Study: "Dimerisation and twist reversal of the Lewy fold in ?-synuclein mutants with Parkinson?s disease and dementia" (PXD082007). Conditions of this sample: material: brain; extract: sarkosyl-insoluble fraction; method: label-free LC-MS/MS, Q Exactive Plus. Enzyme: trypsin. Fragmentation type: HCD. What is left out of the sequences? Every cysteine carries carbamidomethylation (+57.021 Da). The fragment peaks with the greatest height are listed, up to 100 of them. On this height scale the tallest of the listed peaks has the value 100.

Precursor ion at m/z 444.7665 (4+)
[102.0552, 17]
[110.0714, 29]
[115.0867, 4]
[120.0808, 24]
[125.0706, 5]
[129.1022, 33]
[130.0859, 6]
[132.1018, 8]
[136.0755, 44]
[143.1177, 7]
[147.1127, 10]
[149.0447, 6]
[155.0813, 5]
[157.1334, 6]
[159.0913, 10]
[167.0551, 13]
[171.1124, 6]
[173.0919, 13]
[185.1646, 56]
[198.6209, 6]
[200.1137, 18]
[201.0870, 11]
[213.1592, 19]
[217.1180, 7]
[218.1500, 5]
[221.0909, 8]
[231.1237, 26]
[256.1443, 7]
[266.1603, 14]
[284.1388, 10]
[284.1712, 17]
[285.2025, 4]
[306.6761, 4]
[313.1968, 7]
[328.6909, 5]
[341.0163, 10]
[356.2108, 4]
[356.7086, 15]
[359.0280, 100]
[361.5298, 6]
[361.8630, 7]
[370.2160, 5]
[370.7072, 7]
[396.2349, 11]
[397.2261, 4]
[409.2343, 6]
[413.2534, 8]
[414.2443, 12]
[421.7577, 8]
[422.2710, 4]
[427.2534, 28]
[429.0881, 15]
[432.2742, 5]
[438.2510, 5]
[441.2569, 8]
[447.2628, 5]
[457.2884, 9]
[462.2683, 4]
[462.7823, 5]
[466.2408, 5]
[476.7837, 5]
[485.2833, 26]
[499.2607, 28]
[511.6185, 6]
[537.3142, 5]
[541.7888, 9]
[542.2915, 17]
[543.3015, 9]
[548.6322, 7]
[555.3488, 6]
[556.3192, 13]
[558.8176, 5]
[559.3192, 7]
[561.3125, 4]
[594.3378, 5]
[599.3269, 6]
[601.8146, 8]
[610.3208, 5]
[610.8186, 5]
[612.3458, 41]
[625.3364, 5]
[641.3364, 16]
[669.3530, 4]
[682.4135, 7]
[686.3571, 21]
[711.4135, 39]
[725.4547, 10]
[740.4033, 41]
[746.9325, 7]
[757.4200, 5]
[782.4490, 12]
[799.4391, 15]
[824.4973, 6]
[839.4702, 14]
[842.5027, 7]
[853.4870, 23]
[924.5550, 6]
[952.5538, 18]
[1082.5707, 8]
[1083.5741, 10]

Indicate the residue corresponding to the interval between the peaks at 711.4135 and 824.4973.
Subtraction gives 113.0838, which matches the residue mass of leucine or isoleucine (L/I) (113.0841).

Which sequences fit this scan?
IVAEIRGNVLVLSQHK
P(correct): 0.99
Other candidates: none in contention

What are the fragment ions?
a2+ 185.1646, y5+ 612.3458, y6+ 711.4135, y1-H2O+ 129.1022, immonium H 110.0714, y4+ 499.2607, b8+ 853.4870, b2+ 213.1592, b9+ 952.5538, immonium E 102.0552, y2+ 284.1712, y2-H2O+ 266.1603, y14++ 782.4490, y1+ 147.1127, int. IRGN 441.2569, y7+ 824.4973, y1-NH3+ 130.0859, a9+ 924.5550, b9++ 476.7837, y5-H2O+ 594.3378, int. LSQH 466.2408, y6++ 356.2108, y5++ 306.6761